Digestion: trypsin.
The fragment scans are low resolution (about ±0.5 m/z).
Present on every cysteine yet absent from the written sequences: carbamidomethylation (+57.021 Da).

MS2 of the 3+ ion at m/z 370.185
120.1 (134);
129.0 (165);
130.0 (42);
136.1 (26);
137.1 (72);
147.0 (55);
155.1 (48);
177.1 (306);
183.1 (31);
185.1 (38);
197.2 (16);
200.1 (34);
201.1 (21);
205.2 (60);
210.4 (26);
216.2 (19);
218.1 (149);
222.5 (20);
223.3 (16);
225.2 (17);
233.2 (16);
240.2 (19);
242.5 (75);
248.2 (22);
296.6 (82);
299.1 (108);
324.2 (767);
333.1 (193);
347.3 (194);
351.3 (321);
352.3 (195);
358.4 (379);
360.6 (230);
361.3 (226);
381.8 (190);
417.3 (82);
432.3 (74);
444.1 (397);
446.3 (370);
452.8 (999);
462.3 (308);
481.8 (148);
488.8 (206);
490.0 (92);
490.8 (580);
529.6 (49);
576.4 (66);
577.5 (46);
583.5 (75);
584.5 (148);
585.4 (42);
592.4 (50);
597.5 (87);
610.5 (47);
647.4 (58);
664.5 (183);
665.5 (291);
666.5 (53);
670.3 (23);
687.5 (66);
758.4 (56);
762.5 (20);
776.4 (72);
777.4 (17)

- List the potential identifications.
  {"GFKEYHEAK": 0.99}

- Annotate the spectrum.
  452.8: y7(2+), 324.2: y5(2+), 446.3: b7(2+), 351.3: y8(3+), 462.3: b4, 177.1: a2, 347.3: y3, 333.1: b3, 381.8: b6(2+), 129.0: y1-18, 218.1: y2, 481.8: b8(2+), 120.1: imm. F, 242.5: y4(2+), 776.4: y6, 205.2: b2, 647.4: y5, 147.0: y1, 200.1: y2-18, 136.1: imm. Y, 762.5: b6, 777.4: y6+i

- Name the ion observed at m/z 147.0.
  m/z 147.0, ion y1, the last residue (K), charge 1+.

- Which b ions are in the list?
  b2, b3, b4, b6, b7 and b8.

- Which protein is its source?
  Threonine synthase (thrC, A0A0H3KG89), residues 199 to 207.